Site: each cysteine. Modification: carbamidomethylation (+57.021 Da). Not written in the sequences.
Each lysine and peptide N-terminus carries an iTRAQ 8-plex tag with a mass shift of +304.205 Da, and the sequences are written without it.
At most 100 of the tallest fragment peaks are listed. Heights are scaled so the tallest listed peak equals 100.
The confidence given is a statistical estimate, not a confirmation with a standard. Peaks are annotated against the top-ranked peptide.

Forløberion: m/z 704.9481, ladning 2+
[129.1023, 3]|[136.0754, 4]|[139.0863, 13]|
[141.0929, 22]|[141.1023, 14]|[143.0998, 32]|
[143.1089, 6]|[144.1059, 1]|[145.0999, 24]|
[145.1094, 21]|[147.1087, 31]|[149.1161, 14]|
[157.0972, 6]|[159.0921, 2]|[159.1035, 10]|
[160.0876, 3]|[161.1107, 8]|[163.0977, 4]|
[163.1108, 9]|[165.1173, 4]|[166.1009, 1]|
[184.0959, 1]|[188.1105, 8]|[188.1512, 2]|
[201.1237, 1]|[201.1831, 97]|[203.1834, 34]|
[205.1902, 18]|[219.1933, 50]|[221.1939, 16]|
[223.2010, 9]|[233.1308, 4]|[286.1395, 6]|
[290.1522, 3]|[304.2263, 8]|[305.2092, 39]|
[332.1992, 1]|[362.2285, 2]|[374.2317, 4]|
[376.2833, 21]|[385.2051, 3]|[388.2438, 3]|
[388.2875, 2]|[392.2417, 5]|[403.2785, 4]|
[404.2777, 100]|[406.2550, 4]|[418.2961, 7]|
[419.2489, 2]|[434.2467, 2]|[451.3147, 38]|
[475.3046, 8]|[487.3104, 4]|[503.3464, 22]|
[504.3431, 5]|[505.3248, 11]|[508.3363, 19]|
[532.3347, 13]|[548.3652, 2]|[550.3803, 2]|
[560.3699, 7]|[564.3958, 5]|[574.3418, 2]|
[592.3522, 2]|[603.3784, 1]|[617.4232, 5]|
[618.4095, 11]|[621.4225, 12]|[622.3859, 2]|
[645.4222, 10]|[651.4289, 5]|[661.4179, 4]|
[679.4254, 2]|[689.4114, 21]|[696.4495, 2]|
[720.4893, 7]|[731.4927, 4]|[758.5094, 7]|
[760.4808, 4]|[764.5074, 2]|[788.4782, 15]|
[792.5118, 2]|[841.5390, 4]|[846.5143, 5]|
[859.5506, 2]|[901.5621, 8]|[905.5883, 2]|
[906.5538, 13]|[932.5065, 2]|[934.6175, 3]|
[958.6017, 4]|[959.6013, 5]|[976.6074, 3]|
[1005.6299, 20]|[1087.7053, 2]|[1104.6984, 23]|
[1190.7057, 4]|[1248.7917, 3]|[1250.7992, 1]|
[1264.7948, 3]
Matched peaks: 286.1395 [int VGE], 305.2092 [cleaved tag], 376.2833 [a1], 385.2051 [int VGEV], 404.2777 [b1], 451.3147 [y1], 503.3464 [b2], 508.3363 [y2], 560.3699 [b3], 621.4225 [y3], 661.4179 [a4], 689.4114 [b4], 720.4893 [y4], 760.4808 [a5], 788.4782 [b5], 901.5621 [b6], 906.5538 [y6], 1005.6299 [y7]
First choice: VVGEVLGK, almost certain, 99%
Modified residues: only the fixed ones
Elemental formula: C50[13C]14H113N15[15N]2O17
Precursor mass error: -6.7 ppm
Explained intensity: 34%
Cleavages seen: 7 of 7
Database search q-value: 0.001
Residues whose order the peaks leave open: none

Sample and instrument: The origin of the sample is Microcystis aeruginosa. The study asks how phosphorus limitation changes the proteome of the bloom-forming cyanobacterium Microcystis aeruginosa FACHB-905 and its microcystin production. Cultures were grown for 7 days at 5.4, 0.054 or 0 mg/L phosphorus, and biological replicates were combined in one 8-plex iTRAQ experiment. The runs are the 15 SCX fractions of that single labelled mixture. Conditions of this sample: strain: FACHB-905; material: cells; medium: BG-11 with varied phosphorus; time: 7 days; mixed conditions: phosphorus 5.4 mg/L (2 replicates), 0.054 mg/L (3 replicates), 0 mg/L (3 replicates); fraction: SCX fraction 6. Digest: trypsin. Spectra were acquired by HCD fragmentation; the instrument was Q Exactive HF.